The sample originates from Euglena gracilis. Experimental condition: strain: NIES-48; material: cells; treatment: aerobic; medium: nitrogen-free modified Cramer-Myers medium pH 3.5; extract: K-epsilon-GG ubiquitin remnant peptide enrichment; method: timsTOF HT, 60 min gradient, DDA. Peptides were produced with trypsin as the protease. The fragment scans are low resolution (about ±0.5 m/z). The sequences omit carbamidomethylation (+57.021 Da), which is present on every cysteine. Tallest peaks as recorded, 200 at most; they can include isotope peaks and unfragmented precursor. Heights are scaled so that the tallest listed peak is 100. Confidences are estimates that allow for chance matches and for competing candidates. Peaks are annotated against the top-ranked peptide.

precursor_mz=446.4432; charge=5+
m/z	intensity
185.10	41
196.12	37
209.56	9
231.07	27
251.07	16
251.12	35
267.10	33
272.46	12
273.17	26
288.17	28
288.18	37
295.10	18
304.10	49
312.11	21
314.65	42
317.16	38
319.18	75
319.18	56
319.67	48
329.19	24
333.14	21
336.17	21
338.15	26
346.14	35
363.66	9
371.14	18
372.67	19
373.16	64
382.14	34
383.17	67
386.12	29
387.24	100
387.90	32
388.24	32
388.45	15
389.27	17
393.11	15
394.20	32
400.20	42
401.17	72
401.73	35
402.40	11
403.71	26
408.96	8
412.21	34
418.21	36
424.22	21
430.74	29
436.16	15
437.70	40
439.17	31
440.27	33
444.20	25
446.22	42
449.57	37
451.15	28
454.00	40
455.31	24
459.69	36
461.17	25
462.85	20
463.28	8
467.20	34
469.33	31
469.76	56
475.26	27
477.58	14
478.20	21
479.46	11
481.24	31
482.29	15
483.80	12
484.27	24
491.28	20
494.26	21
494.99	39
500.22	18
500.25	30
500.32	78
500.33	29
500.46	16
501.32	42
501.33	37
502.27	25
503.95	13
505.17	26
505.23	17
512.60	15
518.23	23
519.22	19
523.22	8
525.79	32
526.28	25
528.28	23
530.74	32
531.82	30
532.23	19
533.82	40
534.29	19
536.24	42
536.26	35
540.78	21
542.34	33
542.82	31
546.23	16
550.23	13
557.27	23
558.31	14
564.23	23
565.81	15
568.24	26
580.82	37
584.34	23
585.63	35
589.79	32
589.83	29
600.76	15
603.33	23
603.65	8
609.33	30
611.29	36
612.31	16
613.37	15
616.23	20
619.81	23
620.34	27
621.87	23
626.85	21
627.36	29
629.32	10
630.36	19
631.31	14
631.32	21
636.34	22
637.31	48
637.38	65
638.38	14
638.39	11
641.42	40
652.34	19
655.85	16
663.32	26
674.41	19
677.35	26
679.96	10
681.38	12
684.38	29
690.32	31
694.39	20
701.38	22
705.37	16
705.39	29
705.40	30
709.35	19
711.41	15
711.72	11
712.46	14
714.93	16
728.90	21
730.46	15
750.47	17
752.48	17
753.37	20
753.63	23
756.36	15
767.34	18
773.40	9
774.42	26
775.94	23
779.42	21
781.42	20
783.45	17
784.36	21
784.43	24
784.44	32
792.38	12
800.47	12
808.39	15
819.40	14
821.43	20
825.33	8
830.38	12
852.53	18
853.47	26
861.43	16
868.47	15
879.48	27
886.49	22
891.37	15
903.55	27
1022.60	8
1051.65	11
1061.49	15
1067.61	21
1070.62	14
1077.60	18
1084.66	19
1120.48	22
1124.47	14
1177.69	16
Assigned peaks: 288.18 = y2 | 387.24 = y3 | 500.32 = y4 | 637.38 = y5 | 750.47 = y6 | 1067.61 = y9 | 534.29 = y9 2+ | 775.94 = y12 2+ | 401.17 = b4 | 564.23 = b5 | 383.17 = b4-H2O | 546.23 = b5-H2O | 638.38 = y5 iso1
Plausible peptides:
* TLADYNIQK[GG]ESTLHLVLR (99%)
Modifications: a diglycine remnant of ubiquitin on K9; Molecular formula: C98H162N28O31; Calculated monoisotopic mass: 2227.1961 Da; Mass error: -7.4 ppm; Explained intensity: 11%; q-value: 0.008; Protein match: Ubiquitin-ribosomal protein eL40 fusion protein (A0A7L5NVQ0); Measured neutral mass: 2227.180 Da